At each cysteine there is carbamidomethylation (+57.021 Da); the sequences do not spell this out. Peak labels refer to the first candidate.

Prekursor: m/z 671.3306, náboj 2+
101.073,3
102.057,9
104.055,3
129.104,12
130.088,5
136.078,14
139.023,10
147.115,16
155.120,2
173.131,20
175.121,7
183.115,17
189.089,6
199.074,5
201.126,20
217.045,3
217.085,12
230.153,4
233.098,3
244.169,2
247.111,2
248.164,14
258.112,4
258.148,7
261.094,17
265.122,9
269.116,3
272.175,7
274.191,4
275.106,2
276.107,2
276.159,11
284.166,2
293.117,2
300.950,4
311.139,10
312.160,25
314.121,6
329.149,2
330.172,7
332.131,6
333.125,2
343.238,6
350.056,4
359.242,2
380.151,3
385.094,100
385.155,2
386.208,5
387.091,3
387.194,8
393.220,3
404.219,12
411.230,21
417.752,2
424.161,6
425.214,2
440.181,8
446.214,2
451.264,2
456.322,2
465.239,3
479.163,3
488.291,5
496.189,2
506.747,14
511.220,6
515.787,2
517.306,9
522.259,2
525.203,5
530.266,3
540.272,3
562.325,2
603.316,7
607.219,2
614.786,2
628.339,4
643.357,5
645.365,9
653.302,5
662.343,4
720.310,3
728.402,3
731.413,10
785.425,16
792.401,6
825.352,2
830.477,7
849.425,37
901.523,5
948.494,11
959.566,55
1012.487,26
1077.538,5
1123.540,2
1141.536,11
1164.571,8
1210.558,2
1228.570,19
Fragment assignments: 101.073 -> imm. Q, 102.057 -> imm. E, 104.055 -> imm. M, 129.104 -> y1-H2O, 130.088 -> y1-NH3, 136.078 -> imm. Y, 147.115 -> y1, 173.131 -> a2, 183.115 -> b2-H2O, 201.126 -> b2, 258.148 -> y2-H2O, 276.159 -> y2, 312.160 -> b3-H2O, 330.172 -> b3, 333.125 -> internal GM[Oxidation]Q, 380.151 -> internal SEY, 386.208 -> y3-H2O, 387.194 -> y3-NH3, 404.219 -> y3, 425.214 -> y7++, 446.214 -> internal GM[Oxidation]QL, 496.189 -> internal YGM[Oxidation]Q, 506.747 -> y8++, 517.306 -> y4, 614.786 -> y10++, 628.339 -> y5-NH3, 645.365 -> y5, 728.402 -> y6-CH4SO, 785.425 -> y7-CH4SO, 792.401 -> y6, 825.352 -> b7, 849.425 -> y7, 948.494 -> y8-CH4SO, 1012.487 -> y8, 1077.538 -> y9-CH4SO, 1141.536 -> y9, 1164.571 -> y10-CH4SO, 1210.558 -> y10-H2O, 1228.570 -> y10
Best hit: ISEYGM[Oxidation]QLQEK 0.99
Formula: C57H92N14O21S
Theoretical neutral mass: 1340.6282 Da
Precursor error: +13.7 ppm
Cleavages seen: 10 of 10
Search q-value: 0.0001
Taxon: Carnobacterium maltaromaticum

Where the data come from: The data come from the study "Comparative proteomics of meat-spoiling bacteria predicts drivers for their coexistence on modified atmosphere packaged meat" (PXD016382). The peptides result from digestion with trypsin. The fragmentation method was HCD, and the measurements were made on Q Exactive HF-X.